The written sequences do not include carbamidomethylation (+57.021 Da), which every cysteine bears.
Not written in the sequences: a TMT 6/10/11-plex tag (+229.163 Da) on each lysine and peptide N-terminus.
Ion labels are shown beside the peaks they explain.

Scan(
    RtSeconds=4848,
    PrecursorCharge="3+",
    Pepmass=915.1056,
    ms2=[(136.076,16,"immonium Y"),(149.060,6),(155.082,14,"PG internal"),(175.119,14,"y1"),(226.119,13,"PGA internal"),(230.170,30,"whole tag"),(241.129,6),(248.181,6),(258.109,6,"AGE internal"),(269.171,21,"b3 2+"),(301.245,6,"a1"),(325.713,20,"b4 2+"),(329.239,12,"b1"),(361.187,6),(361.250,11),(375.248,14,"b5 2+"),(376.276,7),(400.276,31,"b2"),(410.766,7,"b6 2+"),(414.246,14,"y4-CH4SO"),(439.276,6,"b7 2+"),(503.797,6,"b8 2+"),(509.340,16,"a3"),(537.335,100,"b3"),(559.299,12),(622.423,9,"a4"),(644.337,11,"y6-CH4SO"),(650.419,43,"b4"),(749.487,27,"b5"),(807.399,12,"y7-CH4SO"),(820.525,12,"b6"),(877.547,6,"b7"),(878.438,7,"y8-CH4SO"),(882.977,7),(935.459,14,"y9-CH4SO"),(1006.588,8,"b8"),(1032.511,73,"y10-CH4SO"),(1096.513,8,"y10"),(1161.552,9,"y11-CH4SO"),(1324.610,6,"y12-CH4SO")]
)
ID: VAHIVAGEM[Oxidation]DSYEPGAYTEGVM[Oxidation]R
ID confidence: fairly high, 90%
Modified residues: oxidation on M9 and oxidation on M22 | Chemical formula: C115[13C]4H184N29[15N]O40S2 | Matched intensity: 91% | Species: Mus musculus | Observed mass: 2742.295 Da | Order not fixed by the main ion series: M9-E13, P14-M22

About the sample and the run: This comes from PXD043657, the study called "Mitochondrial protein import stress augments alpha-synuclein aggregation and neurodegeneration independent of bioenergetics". The sample was sourced from Mus musculus. Conditions of this sample: material: spinal cord, Triton X-100 insoluble fraction; extract: 0.5% Triton X-100 insoluble fraction. Digest: trypsin. The mass spectrometer was Orbitrap Fusion Lumos.